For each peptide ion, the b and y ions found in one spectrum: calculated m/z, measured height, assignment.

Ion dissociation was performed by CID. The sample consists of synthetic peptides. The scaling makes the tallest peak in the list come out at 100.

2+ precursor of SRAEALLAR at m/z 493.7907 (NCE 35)
```text
175.119  29.1 (y1)
244.140  14.6 (b2)
246.156  25.5 (y2)
258.132  3.6 (b5++)
272.184  1.8 (y5++)
315.178  3.6 (b3)
359.240  14.6 (y3)
371.216  9.1 (b7++)
372.224  3.6 (y7++)
406.735  3.6 (b8++)
444.220  29.1 (b4)
450.275  9.1 (y8++)
472.324  21.8 (y4)
515.257  9.1 (b5)
543.361  61.8 (y5)
628.341  38.2 (b6)
672.404  27.3 (y6)
741.425  54.5 (b7)
743.441  100.0 (y7)
812.462  61.8 (b8)
```

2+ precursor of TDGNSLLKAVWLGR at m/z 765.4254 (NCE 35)
```text
232.140  2.0 (y2)
345.224  6.0 (y3)
388.146  1.0 (b4)
471.798  1.0 (y8++)
475.178  1.0 (b5)
531.304  28.0 (y4)
571.856  6.0 (y10++)
588.262  3.0 (b6)
628.877  4.0 (y11++)
630.372  22.0 (y5)
649.859  2.0 (b12++)
657.388  100.0 (y12++)
701.409  52.0 (y6)
714.902  4.0 (y13++)
829.441  42.0 (b8)
900.479  7.0 (b9)
942.588  33.0 (y8)
999.547  11.0 (b10)
1055.672  10.0 (y9)
1142.704  5.0 (y10)
1185.626  2.0 (b11)
1298.710  3.0 (b12)
```

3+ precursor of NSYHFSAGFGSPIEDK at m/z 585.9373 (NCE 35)
```text
202.082  2.0 (b2)
262.140  9.0 (y2)
301.163  20.0 (y5++)
344.679  5.0 (y6++)
373.190  11.0 (y7++)
391.182  4.0 (y3)
404.175  4.0 (b7++)
432.685  8.0 (b8++)
446.724  19.0 (y8++)
475.235  14.0 (y9++)
502.204  5.0 (b4)
504.266  4.0 (y4)
506.220  69.0 (b9++)
510.753  3.0 (y10++)
534.730  31.0 (b10++)
578.246  28.0 (b11++)
601.319  66.0 (y5)
626.773  2.0 (b12++)
627.804  1.0 (y12++)
649.273  2.0 (b5)
683.315  3.0 (b13++)
688.351  25.0 (y6)
696.333  1.0 (y13++)
736.305  4.0 (b6)
745.373  100.0 (y7)
747.836  7.0 (b14++)
777.865  15.0 (y14++)
805.350  4.0 (b15++)
807.342  19.0 (b7)
821.381  5.0 (y15++)
864.363  29.0 (b8)
892.441  8.0 (y8)
949.463  8.0 (y9)
1011.432  11.0 (b9)
1068.453  3.0 (b10)
1155.485  5.0 (b11)
```

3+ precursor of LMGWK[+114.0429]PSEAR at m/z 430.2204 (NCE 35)
```text
245.132  12.0 (b2)
246.156  4.0 (y2)
280.145  29.0 (y5++)
302.153  1.0 (b3)
365.689  17.0 (b5++)
375.199  4.0 (y3)
401.214  10.0 (y6++)
414.215  3.0 (b6++)
462.231  5.0 (y4)
488.233  5.0 (b4)
494.254  3.0 (y7++)
522.765  100.0 (y8++)
559.283  41.0 (y5)
588.285  19.0 (y9++)
730.370  8.0 (b5)
801.421  1.0 (y6)
```

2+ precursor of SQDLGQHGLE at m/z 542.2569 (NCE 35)
```text
216.098  36.0 (b2)
261.145  2.0 (y2)
318.166  2.0 (y3)
320.656  1.0 (y6++)
331.125  37.0 (b3)
412.188  2.0 (b8++)
434.712  4.0 (y8++)
444.209  22.0 (b4)
455.225  71.0 (y4)
468.730  42.0 (b9++)
498.741  6.0 (y9++)
501.230  5.0 (b5)
583.283  4.0 (y5)
629.289  5.0 (b6)
640.305  75.0 (y6)
753.389  30.0 (y7)
766.348  9.0 (b7)
823.369  4.0 (b8)
868.416  100.0 (y8)
936.453  39.0 (b9)
```

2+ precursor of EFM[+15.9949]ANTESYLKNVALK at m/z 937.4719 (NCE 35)
```text
331.234  16.7 (y3)
544.345  50.0 (y5)
672.440  66.7 (y6)
725.899  50.0 (y13++)
772.359  16.7 (b13++)
785.524  50.0 (y7)
799.416  50.0 (y14++)
807.877  33.3 (b14++)
864.419  66.7 (b15++)
872.951  100.0 (y15++)
948.588  33.3 (y8)
1035.620  83.3 (y9)
1164.662  33.3 (y10)
1202.503  16.7 (b10)
1265.710  50.0 (y11)
1379.753  16.7 (y12)
1450.790  33.3 (y13)
1543.710  33.3 (b13)
1727.831  16.7 (b15)
```

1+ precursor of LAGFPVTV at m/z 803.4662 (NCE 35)
```text
389.218  4.0 (b4)
415.255  100.0 (y4)
486.271  4.0 (b5)
562.324  6.0 (y5)
585.340  35.0 (b6)
619.345  14.0 (y6)
686.387  29.0 (b7)
690.382  2.0 (y7)
```

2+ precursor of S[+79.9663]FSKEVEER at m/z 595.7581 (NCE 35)
```text
175.119  20.0 (y1)
265.604  9.0 (b4++)
266.640  2.0 (y4++)
304.162  100.0 (y2)
315.074  6.0 (b2)
330.125  2.0 (b5++)
331.161  6.0 (y5++)
395.209  28.0 (y6++)
402.106  17.0 (b3)
433.204  43.0 (y3)
438.725  43.0 (y7++)
444.181  16.0 (b7++)
508.702  26.0 (b8++)
512.259  87.0 (y8++)
530.201  16.0 (b4)
532.273  60.0 (y4)
659.244  18.0 (b5)
661.315  77.0 (y5)
758.312  7.0 (b6)
789.410  86.0 (y6)
876.442  15.0 (y7)
887.355  22.0 (b7)
1016.397  21.0 (b8)
```

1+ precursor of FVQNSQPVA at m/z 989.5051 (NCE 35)
```text
286.176  1.0 (y3)
375.203  7.0 (b3)
414.235  4.0 (y4)
489.246  9.0 (b4)
576.278  21.0 (b5)
615.310  2.0 (y6)
704.336  100.0 (b6)
743.368  10.0 (y7)
801.389  4.0 (b7)
900.457  39.0 (b8)
```